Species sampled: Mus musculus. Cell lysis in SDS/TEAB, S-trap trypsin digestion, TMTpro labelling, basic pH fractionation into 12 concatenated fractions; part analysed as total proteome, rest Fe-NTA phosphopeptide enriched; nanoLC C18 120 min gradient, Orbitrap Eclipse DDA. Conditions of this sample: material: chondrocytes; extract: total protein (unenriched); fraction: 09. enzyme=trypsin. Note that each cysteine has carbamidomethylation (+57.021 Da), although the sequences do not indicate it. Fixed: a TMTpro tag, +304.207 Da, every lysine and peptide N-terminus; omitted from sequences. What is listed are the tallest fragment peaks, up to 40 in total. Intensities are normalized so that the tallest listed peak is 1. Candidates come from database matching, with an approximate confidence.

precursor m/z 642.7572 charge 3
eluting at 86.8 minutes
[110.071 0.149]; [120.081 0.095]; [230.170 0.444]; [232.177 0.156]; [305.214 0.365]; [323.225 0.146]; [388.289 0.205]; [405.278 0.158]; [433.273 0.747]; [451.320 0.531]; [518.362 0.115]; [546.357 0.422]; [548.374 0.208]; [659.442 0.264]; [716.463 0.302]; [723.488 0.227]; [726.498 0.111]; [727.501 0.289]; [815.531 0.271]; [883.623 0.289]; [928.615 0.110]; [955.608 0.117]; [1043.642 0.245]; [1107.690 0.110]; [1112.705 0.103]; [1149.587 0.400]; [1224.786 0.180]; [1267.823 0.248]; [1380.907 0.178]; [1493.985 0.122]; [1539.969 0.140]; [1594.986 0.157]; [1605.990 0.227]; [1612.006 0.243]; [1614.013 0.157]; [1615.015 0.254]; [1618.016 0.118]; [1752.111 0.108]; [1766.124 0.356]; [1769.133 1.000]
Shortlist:
1. QILGVIDKK: very high, 99%
Modifications: only the fixed ones | Elemental formula: C70[13C]21H159N15[15N]6O22 | Precursor mass error: +0.1 ppm | Observed mass: 1925.250 Da
Ion assignments: b1 433.273, y1 451.320, b2 546.357, tag ion 305.214, b4 716.463, y2 883.623, b5 815.531, b3 659.442, y6 1267.823, b7 1043.642, y7 1380.907, a1 405.278, y8 1493.985, a2 518.362, b6 928.615